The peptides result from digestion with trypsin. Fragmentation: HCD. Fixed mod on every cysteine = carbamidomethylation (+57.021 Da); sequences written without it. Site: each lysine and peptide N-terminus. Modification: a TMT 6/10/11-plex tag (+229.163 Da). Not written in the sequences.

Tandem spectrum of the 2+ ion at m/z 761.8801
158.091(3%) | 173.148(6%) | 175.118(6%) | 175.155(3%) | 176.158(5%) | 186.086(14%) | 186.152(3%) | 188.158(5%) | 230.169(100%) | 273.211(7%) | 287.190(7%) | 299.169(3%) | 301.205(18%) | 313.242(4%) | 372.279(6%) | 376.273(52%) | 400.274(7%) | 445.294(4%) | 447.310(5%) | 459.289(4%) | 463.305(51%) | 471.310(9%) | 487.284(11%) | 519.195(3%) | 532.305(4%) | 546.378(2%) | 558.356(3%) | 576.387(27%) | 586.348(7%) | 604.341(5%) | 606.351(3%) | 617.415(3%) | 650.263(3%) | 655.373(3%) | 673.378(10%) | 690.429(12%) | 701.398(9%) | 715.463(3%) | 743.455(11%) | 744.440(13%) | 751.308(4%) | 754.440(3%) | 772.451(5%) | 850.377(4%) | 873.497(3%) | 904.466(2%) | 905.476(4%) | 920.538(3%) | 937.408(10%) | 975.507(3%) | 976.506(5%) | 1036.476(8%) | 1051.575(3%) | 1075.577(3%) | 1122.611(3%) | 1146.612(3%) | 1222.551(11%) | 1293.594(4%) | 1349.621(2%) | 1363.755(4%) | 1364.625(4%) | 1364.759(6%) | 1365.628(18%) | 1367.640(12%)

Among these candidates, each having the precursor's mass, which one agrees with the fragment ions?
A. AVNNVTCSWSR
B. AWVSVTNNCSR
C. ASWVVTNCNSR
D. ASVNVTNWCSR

Choice B, AWVSVTNNCSR. A count of matched b and y ions gives 4 for A, 13 for B, 9 for C and 4 for D.

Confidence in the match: very strong, 99%
Peaks accounted for: 230.169 [tag ion]; 301.205 [b1]; 1222.551 [y10]; 487.284 [b2]; 673.378 [b4]; 937.408 [y8]; 1036.476 [y9]; 273.211 [a1]; 586.348 [b3]; 175.118 [y1]; 772.451 [b5]; 850.377 [y7]; 751.308 [y6]; 459.289 [a2]; 655.373 [b4-H2O]; 158.091 [y1-NH3]; 873.497 [b6]; 558.356 [a3]; 650.263 [y5]; 754.440 [b5-H2O]; 519.195 [y4-NH3]